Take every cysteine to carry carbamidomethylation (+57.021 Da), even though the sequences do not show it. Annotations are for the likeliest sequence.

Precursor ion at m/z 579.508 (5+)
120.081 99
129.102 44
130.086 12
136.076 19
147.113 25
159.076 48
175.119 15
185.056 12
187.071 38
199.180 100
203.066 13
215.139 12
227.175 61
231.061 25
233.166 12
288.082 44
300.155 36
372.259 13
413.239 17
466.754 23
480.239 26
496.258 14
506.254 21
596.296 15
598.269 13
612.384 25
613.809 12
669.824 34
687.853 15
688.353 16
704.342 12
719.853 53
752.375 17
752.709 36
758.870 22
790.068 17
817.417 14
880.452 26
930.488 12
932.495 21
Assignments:
m/z 147.113: y1
m/z 880.452: y7
m/z 613.809: y10++
m/z 719.853: y12++
m/z 480.239: y12+++
m/z 752.375: y19+++
m/z 790.068: y20+++
m/z 187.071: b2
m/z 300.155: b3
m/z 413.239: b4
m/z 129.102: y1-H2O
m/z 130.086: y1-NH3
m/z 496.258: y8-NH3++
m/z 687.853: y12-CH4SO++
m/z 159.076: a2
m/z 199.180: int. II-CO
m/z 227.175: int. II
m/z 120.081: immonium F
m/z 688.353: y12-CH4SO++ M+1
m/z 752.709: y19+++ M+1
Best candidate: DAIILIFANKQDLPDAM(+15.99)KPHEIQEK
Certainty: 90%
Formula: C129H209N33O40S
Share of listed intensity explained: 65%
Bond coverage: 9 of 24
Source protein: ADP-ribosylation factor 6 (ARF6, P62330)
Position in protein: 114-138
Taxon: Homo sapiens
Observed mass: 2892.504 Da

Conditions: Source organism: Homo sapiens. Recorded for this sample: strain: primary erythroid progenitor (CFU-E) cells; material: whole cell lysate; clinical group: healthy donor; treatment: unstimulated, growth factor deprived; method: label-free LC-MS/MS, Q Exactive. The protease here was trypsin. Dissociation method: HCD.